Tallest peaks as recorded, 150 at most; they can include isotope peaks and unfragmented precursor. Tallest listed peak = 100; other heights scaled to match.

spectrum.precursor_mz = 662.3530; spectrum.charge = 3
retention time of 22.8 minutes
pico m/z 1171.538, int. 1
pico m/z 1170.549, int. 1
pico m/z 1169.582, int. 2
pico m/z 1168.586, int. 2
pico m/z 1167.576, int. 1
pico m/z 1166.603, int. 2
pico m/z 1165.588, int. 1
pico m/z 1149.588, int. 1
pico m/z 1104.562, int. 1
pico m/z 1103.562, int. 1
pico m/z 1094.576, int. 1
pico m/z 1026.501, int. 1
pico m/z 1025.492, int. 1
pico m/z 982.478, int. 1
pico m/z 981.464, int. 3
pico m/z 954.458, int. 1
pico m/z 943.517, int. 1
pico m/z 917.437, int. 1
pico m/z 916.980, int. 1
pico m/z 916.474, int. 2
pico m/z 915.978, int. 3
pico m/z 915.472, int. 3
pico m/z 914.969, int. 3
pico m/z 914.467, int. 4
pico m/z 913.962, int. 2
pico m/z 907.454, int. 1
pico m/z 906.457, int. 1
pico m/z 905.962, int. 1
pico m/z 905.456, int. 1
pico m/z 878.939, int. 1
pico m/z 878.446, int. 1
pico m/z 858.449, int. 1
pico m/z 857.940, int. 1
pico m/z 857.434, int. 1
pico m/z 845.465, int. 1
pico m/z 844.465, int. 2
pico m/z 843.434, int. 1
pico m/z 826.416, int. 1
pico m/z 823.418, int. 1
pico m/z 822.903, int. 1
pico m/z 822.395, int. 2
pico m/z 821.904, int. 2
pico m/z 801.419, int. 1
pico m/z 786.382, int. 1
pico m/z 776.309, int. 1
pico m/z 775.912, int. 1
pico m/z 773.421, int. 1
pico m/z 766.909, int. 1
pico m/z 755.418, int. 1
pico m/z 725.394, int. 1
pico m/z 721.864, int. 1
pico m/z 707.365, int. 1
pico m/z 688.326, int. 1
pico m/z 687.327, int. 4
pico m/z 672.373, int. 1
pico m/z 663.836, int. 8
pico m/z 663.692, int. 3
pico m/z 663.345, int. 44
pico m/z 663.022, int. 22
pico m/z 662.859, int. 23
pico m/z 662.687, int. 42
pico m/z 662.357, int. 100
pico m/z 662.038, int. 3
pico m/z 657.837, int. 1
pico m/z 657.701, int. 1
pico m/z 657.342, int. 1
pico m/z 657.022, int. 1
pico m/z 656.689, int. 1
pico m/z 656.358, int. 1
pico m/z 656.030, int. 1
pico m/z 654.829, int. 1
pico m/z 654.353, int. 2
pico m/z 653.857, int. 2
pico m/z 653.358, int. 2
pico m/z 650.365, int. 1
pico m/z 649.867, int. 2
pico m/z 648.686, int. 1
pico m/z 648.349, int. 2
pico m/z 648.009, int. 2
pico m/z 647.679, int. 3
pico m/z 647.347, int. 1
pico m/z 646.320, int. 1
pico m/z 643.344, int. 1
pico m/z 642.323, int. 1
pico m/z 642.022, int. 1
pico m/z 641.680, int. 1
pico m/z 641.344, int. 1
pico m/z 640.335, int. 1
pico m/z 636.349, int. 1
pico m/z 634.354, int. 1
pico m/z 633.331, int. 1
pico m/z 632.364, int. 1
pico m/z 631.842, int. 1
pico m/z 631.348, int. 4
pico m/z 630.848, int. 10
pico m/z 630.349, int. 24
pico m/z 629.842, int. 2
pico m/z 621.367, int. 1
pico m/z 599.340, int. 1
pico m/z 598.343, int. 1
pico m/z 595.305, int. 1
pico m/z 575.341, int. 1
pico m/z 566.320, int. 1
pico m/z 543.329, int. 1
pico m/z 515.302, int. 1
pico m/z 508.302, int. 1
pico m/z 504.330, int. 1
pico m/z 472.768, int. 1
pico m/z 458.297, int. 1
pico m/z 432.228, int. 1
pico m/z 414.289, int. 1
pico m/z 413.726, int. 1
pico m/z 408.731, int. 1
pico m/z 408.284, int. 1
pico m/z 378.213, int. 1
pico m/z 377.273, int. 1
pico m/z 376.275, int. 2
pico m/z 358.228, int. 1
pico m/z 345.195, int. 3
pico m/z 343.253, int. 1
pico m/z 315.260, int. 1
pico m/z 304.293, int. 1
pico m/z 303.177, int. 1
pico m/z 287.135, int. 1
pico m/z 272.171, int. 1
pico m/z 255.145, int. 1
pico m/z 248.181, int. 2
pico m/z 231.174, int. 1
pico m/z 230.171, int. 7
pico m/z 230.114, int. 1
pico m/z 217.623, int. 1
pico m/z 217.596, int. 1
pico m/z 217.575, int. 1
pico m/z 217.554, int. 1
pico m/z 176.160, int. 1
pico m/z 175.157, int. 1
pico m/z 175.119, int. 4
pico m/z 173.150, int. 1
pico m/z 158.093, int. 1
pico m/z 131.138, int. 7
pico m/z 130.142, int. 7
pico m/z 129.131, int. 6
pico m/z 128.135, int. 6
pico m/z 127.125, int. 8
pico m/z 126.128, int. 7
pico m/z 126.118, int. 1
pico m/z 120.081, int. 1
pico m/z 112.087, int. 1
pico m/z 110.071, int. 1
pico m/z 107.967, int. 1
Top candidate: (+229.16)-IAEETAVAQRPGC(+57.02)TPR - 99%
Chemical formula: C80[13C]4H142N25[15N]O27S
Cleavages seen: 11 of 15
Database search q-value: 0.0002
Protein: Golgin subfamily A member 1 (Golga1, A6JEW1)
Residues: 9-24
Species: Rattus norvegicus
Neutral mass: 1984.037 Da
Order not fixed by the main ion series: A8-Q9, P11-T14
Assignments:
  175.119 y1
  272.171 y2
  687.327 y6
  843.434 y7
  657.342 y12(2+)
  721.864 y13(2+)
  786.382 y14(2+)
  821.904 y15(2+)
  343.253 b1
  414.289 b2
  543.329 b3
  672.373 b4
  773.421 b5
  844.465 b6
  943.517 b7
  649.867 b10(2+)
  857.434 b14(2+)
  905.962 b15(2+)
  158.093 y1-17
  255.145 y2-17
  954.458 y8-17
  1025.492 y9-17
  755.418 b5-18
  641.344 b10-17(2+)
  315.260 a1
  656.358 prec-18(3+)
  656.689 prec-17(3+)
  112.087 imm(R-17)
  230.171 intact tag
  126.118 tag reporter
  126.128 tag reporter
  127.125 tag reporter
  128.135 tag reporter
  129.131 tag reporter
  130.142 tag reporter
  131.138 tag reporter
  231.174 intact tag 13C
  650.365 b10(2+) 13C
  657.022 prec-17(3+) 13C
  688.326 y6 13C
  845.465 b6 13C
  857.940 b14(2+) 13C
  858.449 b14(2+) 13C2
  906.457 b15(2+) 13C
  1026.501 y9-17 13C

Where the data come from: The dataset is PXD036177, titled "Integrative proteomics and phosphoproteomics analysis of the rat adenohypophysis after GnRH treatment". Sample species: Rattus norvegicus. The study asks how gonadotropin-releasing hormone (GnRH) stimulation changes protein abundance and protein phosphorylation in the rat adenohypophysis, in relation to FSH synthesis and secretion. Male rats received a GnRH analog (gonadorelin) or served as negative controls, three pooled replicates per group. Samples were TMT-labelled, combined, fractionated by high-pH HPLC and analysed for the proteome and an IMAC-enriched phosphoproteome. Sample details: material: adenohypophysis; multiplexed conditions: negative control and GnRH (gonadorelin) treated. enzyme=trypsin. Fragmentation was carried out by HCD, with Q Exactive HF as the instrument.